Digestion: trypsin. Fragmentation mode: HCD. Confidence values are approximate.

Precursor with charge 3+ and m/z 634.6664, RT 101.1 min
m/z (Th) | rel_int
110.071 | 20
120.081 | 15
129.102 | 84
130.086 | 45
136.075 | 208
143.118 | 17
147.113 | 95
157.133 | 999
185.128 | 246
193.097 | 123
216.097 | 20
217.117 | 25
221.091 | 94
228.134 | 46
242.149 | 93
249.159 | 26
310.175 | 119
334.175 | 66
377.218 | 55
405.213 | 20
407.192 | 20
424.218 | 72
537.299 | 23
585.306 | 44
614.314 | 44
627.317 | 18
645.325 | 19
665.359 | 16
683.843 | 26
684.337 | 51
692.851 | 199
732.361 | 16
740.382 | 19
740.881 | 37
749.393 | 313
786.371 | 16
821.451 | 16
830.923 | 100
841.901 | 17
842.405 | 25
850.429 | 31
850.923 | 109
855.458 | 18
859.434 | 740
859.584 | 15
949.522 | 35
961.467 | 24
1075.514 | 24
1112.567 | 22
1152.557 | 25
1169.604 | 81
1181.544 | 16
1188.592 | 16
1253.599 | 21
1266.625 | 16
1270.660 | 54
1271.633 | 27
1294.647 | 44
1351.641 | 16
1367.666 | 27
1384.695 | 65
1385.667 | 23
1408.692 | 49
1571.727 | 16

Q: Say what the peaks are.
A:
129.102	y1-H2O
130.086	y1-NH3
136.075	Imm-Y
147.113	y1
157.133	a2
185.128	b2
193.097	internal GY-CO
216.097	internal NT
221.091	internal GY
228.134	internal LN
242.149	b3
310.175	y2
334.175	internal IGY
377.218	a4
405.213	b4
407.192	y3-NH3
424.218	y3
537.299	y4
585.306	y9++
627.317	y10-NH3++
665.359	y5
683.843	y11-H2O++
684.337	y11-NH3++
692.851	y11++
740.382	y12-H2O++
740.881	y12-NH3++
749.393	y12++
830.923	y13++
850.429	y14-H2O++
850.923	y14-NH3++
859.434	y14++
949.522	y7
1169.604	y9
1270.660	y10
1367.666	y11-NH3
1384.695	y11

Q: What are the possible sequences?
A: AIGYLNTGYQRQLNYK (confident, 99%)

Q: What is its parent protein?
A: Alpha-2-macroglobulin (A2M, P01023), residues 1004 to 1019.

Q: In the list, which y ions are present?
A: y1, y2, y3, y4, y5, y7, y9, y10, y11, y12, y13 and y14.

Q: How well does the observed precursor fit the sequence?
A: -1.1 ppm, based on a calculated m/z of 634.6671.